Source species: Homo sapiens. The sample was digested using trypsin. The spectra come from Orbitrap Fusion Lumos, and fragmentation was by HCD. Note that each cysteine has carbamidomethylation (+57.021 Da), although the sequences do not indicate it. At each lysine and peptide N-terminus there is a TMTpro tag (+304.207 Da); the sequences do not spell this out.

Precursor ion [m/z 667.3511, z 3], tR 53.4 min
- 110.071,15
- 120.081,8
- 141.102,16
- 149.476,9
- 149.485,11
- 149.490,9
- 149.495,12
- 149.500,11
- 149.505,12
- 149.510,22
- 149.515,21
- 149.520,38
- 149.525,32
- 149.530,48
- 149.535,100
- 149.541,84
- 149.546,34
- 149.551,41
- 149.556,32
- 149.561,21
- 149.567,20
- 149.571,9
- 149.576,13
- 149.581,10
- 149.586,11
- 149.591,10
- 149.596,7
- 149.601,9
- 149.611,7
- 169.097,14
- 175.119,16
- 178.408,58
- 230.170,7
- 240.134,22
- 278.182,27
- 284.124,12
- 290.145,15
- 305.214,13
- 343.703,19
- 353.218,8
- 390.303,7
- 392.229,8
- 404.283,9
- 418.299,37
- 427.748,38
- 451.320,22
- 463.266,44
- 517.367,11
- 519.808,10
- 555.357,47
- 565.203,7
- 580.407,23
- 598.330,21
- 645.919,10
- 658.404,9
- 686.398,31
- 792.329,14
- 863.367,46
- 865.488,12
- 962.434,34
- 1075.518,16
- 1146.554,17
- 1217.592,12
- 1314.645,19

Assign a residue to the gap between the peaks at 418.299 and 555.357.
The gap comes to 137.058. The residue that fits is histidine (H), residue mass 137.059.

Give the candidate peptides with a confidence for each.
IHMPAALVANLCDDR
Assignment confidence: near certain

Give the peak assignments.
110.071 H immonium; 175.119 y1+; 240.134 int PAA; 278.182 b2++; 290.145 y2+; 305.214 intact tag; 343.703 b3++; 353.218 int PAAL; 390.303 a1+; 392.229 b4++; 418.299 b1+; 427.748 b5++; 463.266 b6++; 519.808 b7++; 555.357 b2+; 565.203 y4+; 658.404 a3+; 686.398 b3+; 792.329 y6+; 863.367 y7+; 962.434 y8+; 1075.518 y9+; 1146.554 y10+; 1217.592 y11+; 1314.645 y12+

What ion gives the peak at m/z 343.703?
That's b3++ at m/z 343.703, in other words the first 3 residues (IHM), charge 2+.

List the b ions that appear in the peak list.
b1, b2, b3, b4, b5, b6 and b7.

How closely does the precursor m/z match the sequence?
The calculated value is m/z 667.3507, and the resulting error is +0.5 ppm.

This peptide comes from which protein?
Choline dehydrogenase, mitochondrial (CHDH, Q8NE62), residues 88 to 102.